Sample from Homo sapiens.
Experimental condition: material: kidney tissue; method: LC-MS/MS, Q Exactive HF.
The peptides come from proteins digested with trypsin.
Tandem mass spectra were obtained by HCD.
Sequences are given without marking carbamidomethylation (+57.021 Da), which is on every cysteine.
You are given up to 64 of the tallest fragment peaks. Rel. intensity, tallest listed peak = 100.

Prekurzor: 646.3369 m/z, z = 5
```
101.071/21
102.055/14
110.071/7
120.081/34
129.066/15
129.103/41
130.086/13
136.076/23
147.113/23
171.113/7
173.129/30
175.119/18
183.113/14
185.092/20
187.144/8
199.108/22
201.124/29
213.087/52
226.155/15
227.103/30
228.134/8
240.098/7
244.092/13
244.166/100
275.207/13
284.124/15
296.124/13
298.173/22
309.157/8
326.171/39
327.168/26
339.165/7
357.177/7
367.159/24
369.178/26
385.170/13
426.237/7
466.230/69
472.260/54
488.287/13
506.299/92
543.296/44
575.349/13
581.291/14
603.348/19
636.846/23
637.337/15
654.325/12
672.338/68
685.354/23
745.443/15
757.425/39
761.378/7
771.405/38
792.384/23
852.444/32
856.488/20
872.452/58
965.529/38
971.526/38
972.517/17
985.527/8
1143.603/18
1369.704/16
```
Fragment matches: 101.071: imm Q, 102.055: imm E, 129.103: y1-H2O+, 130.086: y1-NH3+, 136.076: imm Y, 147.113: y1+, 171.113: PT-CO internal, 173.129: SL-CO internal, 183.113: SL-H2O internal, 185.092: SP internal, 199.108: PT internal, 201.124: SL internal, 213.087: DP internal, 226.155: y2-H2O+, 227.103: PE internal, 228.134: QV internal, 244.166: y2+, 284.124: PEG internal, 309.157: PTQ-H2O internal, 327.168: PTQ internal, 369.178: PGVD internal, 385.170: PEGT internal, 426.237: PTQV internal, 466.230: PPGVD internal, 472.260: y4+, 488.287: b4-H2O+, 506.299: b4+, 543.296: y5+, 603.348: b5+, 654.325: y6-H2O+, 672.338: y6+, 685.354: y13++, 757.425: b7+, 771.405: y7+, 856.488: b8+, 872.452: y8+, 971.526: b9+, 985.527: y9+, 1143.603: y11+, 1369.704: y13+
Candidate sequences:
1. KYTLPPGVDPTQVSSSLSPEGTLTVEAPMPK with an M+1 precursor, 0.90
Calculated mass: 3225.6479 Da
Intensity explained: 74%
Bond coverage: 15 of 30
Protein: Heat shock protein beta-1 (HSPB1, P04792)